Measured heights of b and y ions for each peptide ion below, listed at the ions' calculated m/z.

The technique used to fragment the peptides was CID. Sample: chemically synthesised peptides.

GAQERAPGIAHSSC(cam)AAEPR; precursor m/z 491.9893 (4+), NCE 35
1085.479 1% [y10]
880.464 1% [b9]
877.383 1% [y8]
854.913 1% [y16²⁺]
790.392 1% [y15²⁺]
790.351 1% [y7]
782.868 5% [b16²⁺]
767.379 1% [b8]
747.349 13% [b15²⁺]
712.341 11% [y14²⁺]
711.831 11% [b14²⁺]
710.358 1% [b7]
703.319 1% [y6]
676.822 21% [y13²⁺]
628.296 10% [y12²⁺]
613.305 100% [b6]
588.299 1% [b12²⁺]
570.278 45% [y16³⁺]
565.262 4% [b17³⁺]
544.783 3% [b11²⁺]
543.289 7% [y5]
543.243 7% [y10²⁺]
542.268 2% [b5]
527.263 10% [y15³⁺]
522.248 2% [b16³⁺]
507.725 1% [y9²⁺]
498.569 2% [b15³⁺]
476.254 5% [b10²⁺]
475.230 9% [y14³⁺]
474.890 9% [b14³⁺]
472.251 14% [y4]
451.551 45% [y13³⁺]
440.735 3% [b9²⁺]
439.195 3% [y8²⁺]
421.546 1% [b13³⁺]
419.200 1% [y12³⁺]
401.214 6% [y3]
395.679 1% [y7²⁺]
386.167 2% [b4]
384.193 2% [b8²⁺]
363.525 1% [b11³⁺]
362.498 1% [y10³⁺]
355.683 4% [b7²⁺]
352.163 1% [y6²⁺]
307.156 7% [b6²⁺]
272.172 13% [y2]
272.148 13% [y5²⁺]
271.638 1% [b5²⁺]
257.124 1% [b3]
236.629 1% [y4²⁺]
201.111 1% [y3²⁺]
175.119 1% [y1]

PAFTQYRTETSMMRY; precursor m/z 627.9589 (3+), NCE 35
1195.574 1% [b10]
1174.534 1% [y9]
1094.526 1% [b9]
1018.433 1% [y8]
965.484 1% [b8]
917.386 1% [y7]
892.908 36% [y14²⁺]
864.436 1% [b7]
857.390 100% [y13²⁺]
850.898 1% [b14²⁺]
788.343 4% [y6]
783.856 30% [y12²⁺]
772.847 1% [b13²⁺]
733.332 13% [y11²⁺]
708.335 1% [b6]
707.327 1% [b12²⁺]
687.295 3% [y5]
669.302 13% [y10²⁺]
641.807 1% [b11²⁺]
600.263 4% [y4]
598.291 3% [b10²⁺]
587.771 4% [y9²⁺]
547.767 3% [b9²⁺]
545.272 2% [b5]
509.720 1% [y8²⁺]
483.246 1% [b8²⁺]
469.223 2% [y3]
459.196 1% [y7²⁺]
432.722 2% [b7²⁺]
417.213 1% [b4]
344.151 1% [y5²⁺]
338.182 1% [y2]
316.166 2% [b3]
235.115 1% [y3²⁺]
182.081 1% [y1]

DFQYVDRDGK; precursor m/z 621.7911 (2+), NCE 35
1127.548 1% [y9]
1096.469 7% [b9]
1039.448 65% [b8]
980.480 6% [y8]
924.421 11% [b7]
852.421 68% [y7]
768.320 7% [b6]
689.358 43% [y6]
653.293 8% [b5]
590.289 36% [y5]
564.278 100% [y9²⁺]
554.225 21% [b4]
548.738 2% [b9²⁺]
520.228 2% [b8²⁺]
490.743 13% [y8²⁺]
475.262 43% [y4]
426.714 2% [y7²⁺]
391.161 18% [b3]
345.182 1% [y6²⁺]
319.161 4% [y3]
295.648 1% [y5²⁺]
263.103 9% [b2]
204.134 17% [y2]